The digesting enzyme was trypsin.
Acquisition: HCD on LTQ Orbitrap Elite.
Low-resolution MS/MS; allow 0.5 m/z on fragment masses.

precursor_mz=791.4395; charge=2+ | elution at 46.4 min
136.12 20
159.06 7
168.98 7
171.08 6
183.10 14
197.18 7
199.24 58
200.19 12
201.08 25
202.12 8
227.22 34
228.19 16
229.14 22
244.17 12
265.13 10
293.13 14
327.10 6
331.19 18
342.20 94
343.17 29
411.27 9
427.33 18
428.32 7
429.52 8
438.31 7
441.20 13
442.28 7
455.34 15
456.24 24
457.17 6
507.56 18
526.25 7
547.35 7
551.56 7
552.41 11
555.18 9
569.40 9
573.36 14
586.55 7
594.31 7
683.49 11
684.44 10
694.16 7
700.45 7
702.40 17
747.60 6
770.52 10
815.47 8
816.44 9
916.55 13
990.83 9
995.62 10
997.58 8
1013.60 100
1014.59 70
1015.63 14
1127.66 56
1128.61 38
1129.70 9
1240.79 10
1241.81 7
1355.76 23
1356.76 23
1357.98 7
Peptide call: LLDINPTIELESPK
Reliability: secure
Competing matches: n/a
Modifications: none | Chemical formula: C71H120N16O24 | Theoretical neutral mass: 1580.8661 Da | Backbone bonds with an ion: 10 of 13 | From protein: Integrase family protein (Ccel_1654, B8I2L2) | Organism: Ruminiclostridium cellulolyticum | Measured neutral mass: 1580.864 Da | Stretches of unproven order: L10-E11, P13-K14
Peak annotations:
136.12 20 n/a
159.06 7 n/a
168.98 7 n/a
171.08 6 n/a
183.10 14 n/a
197.18 7 n/a
199.24 58 a2
200.19 12 n/a
201.08 25 n/a
202.12 8 n/a
227.22 34 b2
228.19 16 n/a
229.14 22 n/a
244.17 12 y2
265.13 10 n/a
293.13 14 n/a
327.10 6 n/a
331.19 18 y3
342.20 94 b3
343.17 29 n/a
411.27 9 n/a
427.33 18 a4
428.32 7 n/a
429.52 8 n/a
438.31 7 b4-NH3
441.20 13 n/a
442.28 7 n/a
455.34 15 b4
456.24 24 n/a
457.17 6 n/a
507.56 18 y9 2+
526.25 7 n/a
547.35 7 n/a
551.56 7 b5-H2O
552.41 11 b5-NH3
555.18 9 n/a
569.40 9 b5
573.36 14 y5
586.55 7 n/a
594.31 7 n/a
683.49 11 n/a
684.44 10 n/a
694.16 7 n/a
700.45 7 n/a
702.40 17 y6
747.60 6 n/a
770.52 10 n/a
815.47 8 y7
816.44 9 n/a
916.55 13 y8
990.83 9 n/a
995.62 10 y9-H2O
997.58 8 n/a
1013.60 100 y9
1014.59 70 y9 iso1
1015.63 14 n/a
1127.66 56 y10
1128.61 38 y10 iso1
1129.70 9 n/a
1240.79 10 y11
1241.81 7 y11 iso1
1355.76 23 y12
1356.76 23 y12 iso1
1357.98 7 n/a